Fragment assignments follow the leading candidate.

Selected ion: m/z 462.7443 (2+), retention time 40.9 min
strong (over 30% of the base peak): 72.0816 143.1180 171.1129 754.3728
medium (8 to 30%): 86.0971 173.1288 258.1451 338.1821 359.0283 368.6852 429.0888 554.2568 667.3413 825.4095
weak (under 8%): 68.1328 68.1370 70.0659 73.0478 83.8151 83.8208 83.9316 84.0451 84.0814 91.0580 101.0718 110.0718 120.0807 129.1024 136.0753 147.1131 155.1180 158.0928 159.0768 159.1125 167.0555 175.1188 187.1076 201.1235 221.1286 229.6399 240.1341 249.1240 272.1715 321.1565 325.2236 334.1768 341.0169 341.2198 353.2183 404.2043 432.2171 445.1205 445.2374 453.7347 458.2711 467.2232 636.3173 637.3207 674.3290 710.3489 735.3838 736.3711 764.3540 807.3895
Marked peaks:
y1	175.12
y2	338.18
y3	467.22
y4	554.26
y5	667.34
y5^2	334.18
y6	754.37
y7	825.41
b2	171.11
b3	258.15
y1-NH3	158.09
y2-NH3	321.16
y6-H2O^2	368.69
y7-H2O^2	404.20
b3-H2O	240.13
b4-H2O	353.22
a2	143.12
parent-H2O^2	453.73
internal-AS	159.08
internal-SL-CO	173.13
internal-SL	201.12
Imm-V	72.08
Imm-E-H2O	84.05
Imm-L/I	86.10
Imm-Y	136.08
Top candidate: VASLSEYR, probability 99%
PTMs: none
Formula: C40H65N11O14
Theoretical neutral mass: 923.4712 Da
Mass error: +3.0 ppm
Explained intensity: 76%
Cleavages seen: 7 of 7
Observed mass: 923.474 Da
Residues whose order the peaks leave open: none

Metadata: The study covers Caenorhabditis briggsae and Pristionchus pacificus. Digest: trypsin. MS instrument: Q Exactive Plus | fragmentation: HCD.